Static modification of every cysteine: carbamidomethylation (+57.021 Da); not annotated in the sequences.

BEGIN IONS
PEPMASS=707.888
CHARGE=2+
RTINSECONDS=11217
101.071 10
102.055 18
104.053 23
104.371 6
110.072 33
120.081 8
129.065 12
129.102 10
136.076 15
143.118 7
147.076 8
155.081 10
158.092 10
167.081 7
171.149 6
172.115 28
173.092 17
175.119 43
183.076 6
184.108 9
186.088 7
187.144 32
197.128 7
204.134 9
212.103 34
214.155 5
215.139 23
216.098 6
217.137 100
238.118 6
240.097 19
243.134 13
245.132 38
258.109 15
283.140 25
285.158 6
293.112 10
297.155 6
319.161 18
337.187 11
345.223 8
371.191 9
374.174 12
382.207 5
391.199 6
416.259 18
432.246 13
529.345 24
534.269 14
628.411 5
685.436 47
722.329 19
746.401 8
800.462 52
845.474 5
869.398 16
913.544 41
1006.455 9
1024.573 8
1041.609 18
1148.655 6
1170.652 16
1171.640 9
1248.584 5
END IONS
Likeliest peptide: MLEQLDGVIAAVR (99%)
Chemical formula: C61H107N17O19S
Theoretical neutral mass: 1413.7650 Da
Cleavages seen: 10 of 12
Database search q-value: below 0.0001
Protein match: Acetylornithine aminotransferase 2 (argD2, Q7WDN7)
Protein positions: 383-395
Protein's organism: Bordetella bronchiseptica
Precursor neutral mass: 1413.761 Da
Order not shown by the fragments: M1-L2, A11-V12
Matched peaks:
101.071  Q immonium
102.055  E immonium
104.053  M immonium
158.092  y1-17
175.119  y1
215.139  internal LE-28
217.137  a2
240.097  internal EQ-18
243.134  internal LE
245.132  b2
258.109  internal EQ
345.223  y3
371.191  internal LEQ
374.174  b3
416.259  y4
529.345  y5
628.411  y6
685.436  y7
800.462  y8
869.398  b8-17
913.544  y9
1024.573  y10-17
1041.609  y10
1170.652  y11

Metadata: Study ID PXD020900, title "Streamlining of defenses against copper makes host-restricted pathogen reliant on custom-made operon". Sampled organism(s): Bordetella bronchiseptica. Sample conditions: material: cells; medium: Stainer-Scholte medium. The enzyme used for digestion was trypsin. For these measurements the instrument was Q Exactive.